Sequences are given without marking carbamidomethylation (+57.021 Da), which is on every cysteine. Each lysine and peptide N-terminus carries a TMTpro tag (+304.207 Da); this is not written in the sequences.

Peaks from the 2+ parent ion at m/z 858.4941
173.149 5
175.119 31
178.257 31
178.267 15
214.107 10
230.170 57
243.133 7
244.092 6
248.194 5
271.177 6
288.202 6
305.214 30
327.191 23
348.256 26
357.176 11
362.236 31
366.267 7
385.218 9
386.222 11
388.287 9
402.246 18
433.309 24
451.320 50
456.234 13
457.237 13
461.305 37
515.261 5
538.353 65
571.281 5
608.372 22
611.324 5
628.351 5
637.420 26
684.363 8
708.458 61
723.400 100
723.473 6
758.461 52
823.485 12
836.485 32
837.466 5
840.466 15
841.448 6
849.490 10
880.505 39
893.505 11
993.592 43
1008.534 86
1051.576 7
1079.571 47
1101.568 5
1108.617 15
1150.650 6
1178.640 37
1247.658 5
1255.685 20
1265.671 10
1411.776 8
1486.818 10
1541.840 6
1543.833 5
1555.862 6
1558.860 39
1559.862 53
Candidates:
1. GVFDLGDAVSK - confident
Modifications: only the fixed ones | Molecular formula: C65[13C]14H128N14[15N]4O23 | Monoisotopic mass: 1714.9751 Da | Source protein: Complement C4-B (C4b, P01029) | Protein's organism: Mus musculus | Stretches of unproven order: none
Ion assignments:
173.149 5 unknown
175.119 31 unknown
178.257 31 unknown
178.267 15 unknown
214.107 10 unknown
230.170 57 unknown
243.133 7 unknown
244.092 6 int. GDA
248.194 5 unknown
271.177 6 unknown
288.202 6 unknown
305.214 30 intact tag
327.191 23 unknown
348.256 26 unknown
357.176 11 int. LGDA
362.236 31 b1
366.267 7 unknown
385.218 9 unknown
386.222 11 unknown
388.287 9 unknown
402.246 18 unknown
433.309 24 a2
451.320 50 y1
456.234 13 unknown
457.237 13 unknown
461.305 37 b2
515.261 5 unknown
538.353 65 y2
571.281 5 unknown
608.372 22 b3
611.324 5 unknown
628.351 5 y9^2
637.420 26 y3
684.363 8 unknown
708.458 61 y4
723.400 100 b4
723.473 6 unknown
758.461 52 unknown
823.485 12 y5
836.485 32 b5
837.466 5 unknown
840.466 15 unknown
841.448 6 unknown
849.490 10 parent-H2O^2
880.505 39 y6
893.505 11 b6
993.592 43 y7
1008.534 86 b7
1051.576 7 a8
1079.571 47 b8
1101.568 5 unknown
1108.617 15 y8
1150.650 6 a9
1178.640 37 b9
1247.658 5 b10-H2O
1255.685 20 y9
1265.671 10 b10
1411.776 8 unknown
1486.818 10 unknown
1541.840 6 unknown
1543.833 5 unknown
1555.862 6 unknown
1558.860 39 unknown
1559.862 53 unknown

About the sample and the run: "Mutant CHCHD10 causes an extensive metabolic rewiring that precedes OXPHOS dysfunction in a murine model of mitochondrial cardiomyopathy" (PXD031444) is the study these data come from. Sample source (organism): Mus musculus. Experimental condition: material: heart. The peptides result from digestion with trypsin. Fragmentation by HCD; spectra measured on Orbitrap Fusion Lumos.